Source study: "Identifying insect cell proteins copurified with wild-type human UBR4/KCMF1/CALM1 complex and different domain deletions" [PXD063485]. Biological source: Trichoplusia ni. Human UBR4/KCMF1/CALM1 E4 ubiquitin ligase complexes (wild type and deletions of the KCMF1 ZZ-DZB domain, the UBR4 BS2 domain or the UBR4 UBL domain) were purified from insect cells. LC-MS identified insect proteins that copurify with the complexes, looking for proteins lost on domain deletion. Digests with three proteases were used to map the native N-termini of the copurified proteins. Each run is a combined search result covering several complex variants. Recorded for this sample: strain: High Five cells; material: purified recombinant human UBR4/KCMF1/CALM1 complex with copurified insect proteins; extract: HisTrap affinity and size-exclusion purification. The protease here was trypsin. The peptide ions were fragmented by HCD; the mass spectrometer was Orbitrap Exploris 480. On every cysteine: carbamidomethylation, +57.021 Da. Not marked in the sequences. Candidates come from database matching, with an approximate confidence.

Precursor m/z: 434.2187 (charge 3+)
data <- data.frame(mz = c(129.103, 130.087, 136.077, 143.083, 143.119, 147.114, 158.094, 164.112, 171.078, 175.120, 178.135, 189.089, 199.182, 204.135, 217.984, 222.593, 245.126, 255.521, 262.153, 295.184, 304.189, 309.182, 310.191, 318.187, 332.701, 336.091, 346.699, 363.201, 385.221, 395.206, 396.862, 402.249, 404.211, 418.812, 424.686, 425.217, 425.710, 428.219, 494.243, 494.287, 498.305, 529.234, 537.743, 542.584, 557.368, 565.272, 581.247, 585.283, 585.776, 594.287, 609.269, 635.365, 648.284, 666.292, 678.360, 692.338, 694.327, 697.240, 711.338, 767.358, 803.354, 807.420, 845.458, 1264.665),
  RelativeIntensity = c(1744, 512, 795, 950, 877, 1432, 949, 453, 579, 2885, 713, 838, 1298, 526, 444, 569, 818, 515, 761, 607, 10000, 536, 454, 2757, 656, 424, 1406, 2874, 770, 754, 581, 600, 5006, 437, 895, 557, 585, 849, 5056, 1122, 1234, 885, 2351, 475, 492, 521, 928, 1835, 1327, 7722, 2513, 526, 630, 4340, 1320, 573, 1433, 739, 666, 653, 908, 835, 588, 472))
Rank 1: IIRDHGDMTSR
P(correct): 0.99
Other candidates: none close
Monoisotopic mass: 1299.6354 Da
Precursor mass error: -0.8 ppm
Explained intensity: 60%
Backbone bonds with an ion: 9 of 10
Organism: Trichoplusia ni
Neutral mass: 1299.634 Da
Peak annotations: 175.120 -> y1; 262.153 -> y2; 363.201 -> y3; 494.243 -> y4; 609.269 -> y5; 666.292 -> y6; 803.354 -> y7; 537.743 -> y9^2; 594.287 -> y10^2; 498.305 -> b4; 635.365 -> b5; 318.187 -> b5^2; 346.699 -> b6^2; 807.420 -> b7; 404.211 -> b7^2; 158.094 -> y1-NH3; 245.126 -> y2-NH3; 648.284 -> y6-H2O; 529.234 -> y9-NH3^2; 585.283 -> y10-H2O^2; 585.776 -> y10-NH3^2; 309.182 -> b5-H2O^2; 395.206 -> b7-H2O^2; 199.182 -> a2; 428.219 -> parent-H2O^3; 171.078 -> internal-TS-H2O; 189.089 -> internal-TS; 385.221 -> internal-IRD